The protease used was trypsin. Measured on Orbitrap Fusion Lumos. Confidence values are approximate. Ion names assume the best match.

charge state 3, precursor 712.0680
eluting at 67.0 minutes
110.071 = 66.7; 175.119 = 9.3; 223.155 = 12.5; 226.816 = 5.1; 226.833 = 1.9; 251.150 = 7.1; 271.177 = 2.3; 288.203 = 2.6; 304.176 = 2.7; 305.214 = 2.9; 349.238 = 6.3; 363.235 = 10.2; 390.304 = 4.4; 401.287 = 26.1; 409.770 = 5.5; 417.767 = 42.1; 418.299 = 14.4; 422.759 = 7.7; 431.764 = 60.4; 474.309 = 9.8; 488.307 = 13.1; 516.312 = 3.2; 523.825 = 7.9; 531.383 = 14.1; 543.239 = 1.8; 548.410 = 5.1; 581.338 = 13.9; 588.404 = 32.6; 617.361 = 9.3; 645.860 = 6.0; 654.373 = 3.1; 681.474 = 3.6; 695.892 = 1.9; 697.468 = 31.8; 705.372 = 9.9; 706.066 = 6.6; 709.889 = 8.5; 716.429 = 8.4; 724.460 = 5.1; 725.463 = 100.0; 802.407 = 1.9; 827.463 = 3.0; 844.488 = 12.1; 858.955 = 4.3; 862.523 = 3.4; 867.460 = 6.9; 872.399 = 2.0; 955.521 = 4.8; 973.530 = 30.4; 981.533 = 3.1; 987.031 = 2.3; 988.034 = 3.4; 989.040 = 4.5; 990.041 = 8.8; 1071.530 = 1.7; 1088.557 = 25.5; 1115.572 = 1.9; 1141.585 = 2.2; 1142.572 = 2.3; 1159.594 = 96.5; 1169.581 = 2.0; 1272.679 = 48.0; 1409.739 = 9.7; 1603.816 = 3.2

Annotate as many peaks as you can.
175.119 y1 +R
288.203 y2 +L
401.287 y3 +I
516.312 y4 +D
617.361 y5 +T
716.429 y6 +V
844.488 y7 +Q
973.530 y8 +E
1088.557 y9 +D
1159.594 y10 +A
1272.679 y11 +I
1409.739 y12 +H
705.372 y12++
1603.816 y14 +GH
802.407 y14++
858.955 y15++ +I
418.299 b1 +[TMTpro]-L
531.383 b2 +I
588.404 b3 +G
725.463 b4 +H
363.235 b4++
862.523 b5 +H
431.764 b5++
488.307 b6++ +I
523.825 b7++ +A
581.338 b8++ +D
645.860 b9++ +E
709.889 b10++ +Q
867.460 b13++ +VTD
271.177 y2-NH3
827.463 y7-NH3
955.521 y8-H2O
1071.530 y9-NH3
1141.585 y10-H2O
1142.572 y10-NH3
422.759 b5-H2O++
390.304 a1
697.468 a4
706.066 p-H2O+++
223.155 internal HI-CO
251.150 internal HI
110.071 Imm-H
305.214 whole tag

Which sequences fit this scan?
[TMTpro]-LIGHHIADEQVTDILR
Reliability: high

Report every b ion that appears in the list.
b1, b2, b3, b4, b5, b6, b7, b8, b9, b10 and b13.